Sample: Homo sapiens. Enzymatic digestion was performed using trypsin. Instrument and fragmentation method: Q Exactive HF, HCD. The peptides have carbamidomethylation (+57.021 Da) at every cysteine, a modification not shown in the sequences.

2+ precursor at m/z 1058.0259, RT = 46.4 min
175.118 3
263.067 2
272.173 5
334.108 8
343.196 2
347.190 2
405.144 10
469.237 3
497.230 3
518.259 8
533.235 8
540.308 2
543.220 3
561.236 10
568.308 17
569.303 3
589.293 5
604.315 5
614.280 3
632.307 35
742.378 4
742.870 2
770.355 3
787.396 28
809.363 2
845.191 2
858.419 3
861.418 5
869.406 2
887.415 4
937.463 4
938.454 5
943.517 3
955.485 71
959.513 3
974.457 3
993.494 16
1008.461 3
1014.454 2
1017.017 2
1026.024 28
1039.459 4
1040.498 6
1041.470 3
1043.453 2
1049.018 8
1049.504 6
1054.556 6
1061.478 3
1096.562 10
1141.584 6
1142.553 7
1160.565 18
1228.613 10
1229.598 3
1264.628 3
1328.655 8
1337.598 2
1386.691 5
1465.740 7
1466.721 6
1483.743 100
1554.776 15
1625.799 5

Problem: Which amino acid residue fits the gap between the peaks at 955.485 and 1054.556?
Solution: Difference 99.071, in line with valine (V) (residue mass 99.068).

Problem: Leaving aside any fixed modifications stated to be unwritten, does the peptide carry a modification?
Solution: Yes, this peptide has oxidation on M4.

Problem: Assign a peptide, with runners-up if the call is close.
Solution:
#1 VKDM[+15.9949]AAPGTSSVPAPTAGNAEK (confidence 99%)

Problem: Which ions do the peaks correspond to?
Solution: 263.07 -> int(DM[+15.9949]), 334.11 -> int(DM[+15.9949]A), 343.20 -> b3, 347.19 -> y3, 405.14 -> int(DM[+15.9949]AA), 518.26 -> y5, 568.31 -> b6-CH4SO, 589.29 -> y6, 604.32 -> a6, 632.31 -> b6, 742.38 -> y16(2+), 770.36 -> y8-NH3, 787.40 -> y8, 858.42 -> y9, 869.41 -> b9-H2O, 887.42 -> b9, 937.46 -> y10-H2O, 938.45 -> y10-NH3, 955.49 -> y10, 974.46 -> b10, 1026.02 -> precursor-CH4SO(2+), 1049.02 -> precursor-H2O(2+), 1049.50 -> precursor-NH3(2+), 1054.56 -> y11, 1061.48 -> b11, 1096.56 -> b12-CH4SO, 1141.58 -> y12, 1142.55 -> b12-H2O, 1160.57 -> b12, 1228.61 -> y13, 1328.66 -> b14, 1386.69 -> y15, 1465.74 -> y16-H2O, 1466.72 -> y16-NH3, 1483.74 -> y16, 1554.78 -> y17, 1625.80 -> y18